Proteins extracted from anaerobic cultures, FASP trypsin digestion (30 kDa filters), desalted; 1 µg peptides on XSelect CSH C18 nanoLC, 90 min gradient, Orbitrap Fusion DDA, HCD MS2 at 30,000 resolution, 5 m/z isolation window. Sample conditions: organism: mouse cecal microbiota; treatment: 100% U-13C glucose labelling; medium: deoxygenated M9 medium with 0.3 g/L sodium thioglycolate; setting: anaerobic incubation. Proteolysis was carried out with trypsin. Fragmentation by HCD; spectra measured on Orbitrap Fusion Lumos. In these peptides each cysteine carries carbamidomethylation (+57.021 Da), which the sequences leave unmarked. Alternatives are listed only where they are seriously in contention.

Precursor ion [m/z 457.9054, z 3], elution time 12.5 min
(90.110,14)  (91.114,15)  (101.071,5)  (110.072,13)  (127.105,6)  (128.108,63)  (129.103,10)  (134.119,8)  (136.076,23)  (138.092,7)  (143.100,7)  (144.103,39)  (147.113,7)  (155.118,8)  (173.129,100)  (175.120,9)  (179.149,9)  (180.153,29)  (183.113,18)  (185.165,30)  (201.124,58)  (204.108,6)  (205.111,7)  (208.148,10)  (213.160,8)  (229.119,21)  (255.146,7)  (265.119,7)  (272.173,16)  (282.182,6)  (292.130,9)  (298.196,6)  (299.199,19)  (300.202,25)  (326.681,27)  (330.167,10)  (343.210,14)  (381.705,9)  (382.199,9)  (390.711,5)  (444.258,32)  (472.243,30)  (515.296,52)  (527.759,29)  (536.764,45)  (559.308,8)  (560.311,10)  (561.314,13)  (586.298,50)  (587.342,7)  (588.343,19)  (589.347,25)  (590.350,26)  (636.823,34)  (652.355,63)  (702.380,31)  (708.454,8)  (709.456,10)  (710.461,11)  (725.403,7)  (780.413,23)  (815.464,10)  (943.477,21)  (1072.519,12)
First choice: VTVEYQHATAPR (0.99)
Modified residues: none; Formula: C60H94N18O19; Monoisotopic mass: 1370.6943 Da; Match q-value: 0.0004
Assigned peaks: y1 at 175.120, y2 at 272.173, y3 at 343.210, y4 at 444.258, y5 at 515.296, y6 at 652.355, y6^2 at 326.681, y7 at 780.413, y7^2 at 390.711, y8 at 943.477, y8^2 at 472.243, y9 at 1072.519, y9^2 at 536.764, y10^2 at 586.298, y11^2 at 636.823, b2 at 201.124, y2-NH3 at 255.146, y7-H2O^2 at 381.705, y7-NH3^2 at 382.199, y9-H2O^2 at 527.759, b2-H2O at 183.113, b3-H2O at 282.182, a2 at 173.129, internal-VE at 229.119, internal-YQ at 292.130, internal-TVE at 330.167, imm(Q) at 101.071, imm(H) at 110.072, imm(Y) at 136.076